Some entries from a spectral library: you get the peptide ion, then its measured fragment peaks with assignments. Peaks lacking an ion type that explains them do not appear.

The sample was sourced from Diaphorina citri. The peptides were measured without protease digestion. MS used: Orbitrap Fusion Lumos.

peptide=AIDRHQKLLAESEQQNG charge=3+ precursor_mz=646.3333
1. 810.431:100 b14 2+
2. 746.401:99 b13 2+
3. 638.366:89 b11 2+
4. 681.878:74 b12 2+
5. 101.071:45 immonium Q
6. 874.464:43 b15 2+
7. 190.083:39 y2
8. 538.321:38 b9 2+
9. 173.056:37 y2-NH3
10. 737.397:35 b13-H2O 2+
11. 801.924:31 b14-NH3 2+
12. 573.841:31 b10 2+
13. 672.878:30 b12-H2O 2+
14. 721.380:29 b6
15. 481.782:23 b8 2+
16. 593.312:23 b5
17. 962.546:21 b8
18. 301.114:19 y3-NH3
19. 472.777:18 b8-H2O 2+
20. 801.420:18 b14-H2O 2+
21. 102.055:17 immonium E
22. 425.245:16 b7 2+
23. 865.964:16 b15-H2O 2+ M+1
24. 157.136:15 a2
25. 112.089:12 immonium R-NH3
26. 456.263:12 b4
27. 217.085:12 internal ES
28. 865.465:11 b15-H2O 2+
29. 318.145:11 y3
How sure: firm

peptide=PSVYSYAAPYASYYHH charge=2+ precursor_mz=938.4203
1. 266.150:100 b3-H2O
2. 1037.449:87 y8
3. 185.092:85 b2
4. 284.161:84 b3
5. 167.082:75 b2-H2O
6. 156.077:73 y1
7. 110.072:69 immonium H
8. 275.126:69 y2-H2O
9. 136.076:67 immonium Y
10. 293.137:44 y2
11. 1108.486:37 y9
12. 1179.528:30 y10
13. 332.160:30 internal APY
14. 456.199:28 y3
15. 706.299:25 y5
16. 157.097:24 a2
17. 1430.619:24 y12 M+1
18. 1429.622:22 y12
19. 447.227:21 b4
20. 301.130:20 internal YH
21. 516.247:19 b5-H2O
22. 261.123:17 internal PY
23. 777.334:16 y6
24. 485.206:15 internal YSYA
25. 745.325:15 internal PYASYY
26. 1342.597:15 y11
27. 619.266:14 y4
28. 251.102:14 internal YS
29. 582.258:14 internal PYASY
30. 240.135:13 internal AAP
31. 233.128:13 internal PY-CO
32. 322.140:13 internal SYA
33. 679.308:12 b6-H2O
34. 414.165:11 internal YSY
35. 534.259:11 b5
36. 750.342:11 b7-H2O
37. 256.166:11 a3
38. 429.211:10 b4-H2O
39. 223.108:10 internal YS-CO
40. 350.172:9 internal SVY
How sure: firm

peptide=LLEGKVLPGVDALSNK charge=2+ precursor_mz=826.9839
1. 129.102:100 y1-H2O
2. 900.478:87 y9
3. 1013.562:33 y10
4. 753.490:29 b7
5. 640.407:28 b6
6. 199.180:23 a2
7. 227.175:23 b2
8. 1112.630:22 y11
9. 186.124:18 internal GK
10. 348.188:18 y3
11. 532.311:13 y5
12. 315.165:13 internal EGK
13. 541.335:12 b5
14. 622.395:11 b6-H2O
15. 261.157:10 y2
16. 883.456:9 y9-NH3
17. 649.377:8 y13 2+
18. 356.219:8 b3
19. 297.155:8 internal EGK-H2O
20. 553.298:8 internal PGVDAL
21. 461.272:8 y4
22. 713.904:8 y14 2+
23. 369.175:7 internal PGVD
24. 414.235:7 internal EGKV
25. 803.423:7 y8
26. 1297.741:6 y13
27. 157.097:6 internal GV
28. 102.055:6 immonium E
29. 147.113:6 y1
30. 770.443:6 y15 2+
31. 300.154:5 internal LEG
32. 647.335:5 y6
33. 882.459:5 y9-H2O
34. 201.124:5 internal LS
35. 704.898:5 y14-H2O 2+
36. 440.218:5 internal PGVDA
How sure: firm

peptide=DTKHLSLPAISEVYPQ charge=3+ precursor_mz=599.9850
1. 244.129:100 y2
2. 147.076:17 y1
3. 136.076:17 immonium Y
4. 637.841:11 b12-H2O 2+
5. 646.847:10 b12 2+
6. 110.071:10 immonium H
7. 227.103:8 y2-NH3
8. 795.436:7 b7
9. 169.097:7 internal PA
10. 482.267:6 b9 2+
11. 407.193:6 y3
12. 538.808:6 b10 2+
13. 696.380:6 b13 2+
14. 217.082:5 b2
15. 582.325:5 b11 2+
16. 573.318:5 b11-H2O 2+
17. 316.150:4 internal SEV
18. 282.181:4 internal LPA
19. 777.427:3 b7-H2O
20. 130.050:3 y1-NH3
21. 597.325:3 internal PAISEV
22. 963.530:3 b9
23. 102.055:3 immonium E
24. 687.375:3 b13-H2O 2+
25. 1292.691:3 b12
26. 1076.613:3 b10
27. 498.257:3 internal PAISE
28. 595.320:3 b5
29. 141.102:2 internal PA-CO
30. 201.123:2 internal LS
31. 226.119:2 y2-H2O
32. 664.347:2 b6-H2O
33. 473.263:2 b9-H2O 2+
34. 529.803:2 b10-H2O 2+
How sure: firm

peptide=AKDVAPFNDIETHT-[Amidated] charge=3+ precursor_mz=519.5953
1. 485.271:100 b5
2. 486.222:82 y4
3. 110.071:58 immonium H
4. 120.081:55 immonium F
5. 474.197:51 internal PFND
6. 468.218:51 y4-H2O
7. 599.314:45 y5
8. 256.140:40 y2
9. 714.344:40 y6
10. 414.234:37 b4
11. 828.383:37 y7
12. 582.322:36 b6
13. 958.465:32 b9
14. 357.189:26 y3
15. 359.170:23 internal PFN
16. 729.395:23 b7
17. 200.140:21 b2
18. 238.129:21 y2-H2O
19. 291.664:20 b6 2+
20. 811.360:19 y7-NH3
21. 339.175:17 y3-H2O
22. 536.758:17 y9 2+
23. 457.278:16 a5
24. 528.246:16 y9-NH3 2+
25. 315.166:15 b3
26. 368.154:14 internal ETH
How sure: firm

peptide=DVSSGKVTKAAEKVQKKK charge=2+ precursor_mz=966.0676
1. 957.562:100 precursor-NH3 2+
2. 893.014:86 b17 2+
3. 673.350:73 b7
4. 129.102:70 y1-H2O
5. 828.967:67 b16 2+
6. 957.069:62 precursor-H2O 2+
7. 1258.786:61 y11
8. 1029.645:41 y9
9. 908.554:38 y17 2+
10. 1357.846:38 y12
11. 902.511:37 b9
12. 275.207:36 y2
13. 859.520:35 y16 2+ M+1
14. 859.018:30 y16 2+
15. 403.303:28 y3
16. 884.511:28 b17-NH3 2+
17. 958.600:26 y8
18. 187.107:25 a2
19. 257.198:25 y2-H2O
20. 1157.736:23 y10
21. 186.123:22 internal GK
22. 531.360:22 y4
23. 764.917:22 b15 2+
24. 215.102:21 b2
25. 1400.762:21 b14
26. 655.339:21 b7-H2O
27. 815.515:20 y15 2+
28. 273.156:19 internal SGK
29. 758.531:19 y6
30. 1173.614:18 b12
31. 574.281:17 b6
32. 1528.846:17 b15
33. 630.427:16 y5
34. 371.156:16 b4-H2O
35. 771.989:16 y14 2+
36. 774.400:16 b8
37. 973.526:15 b10
38. 428.174:15 b5-H2O
39. 1301.711:14 b13
40. 360.188:13 internal SSGK
41. 955.526:12 b10-H2O
42. 820.468:12 b16-NH3 2+
43. 887.571:12 y7
44. 1044.577:11 b11
45. 691.890:11 b14-H2O 2+
46. 743.481:11 y13 2+
47. 756.407:11 b15-NH3 2+
How sure: firm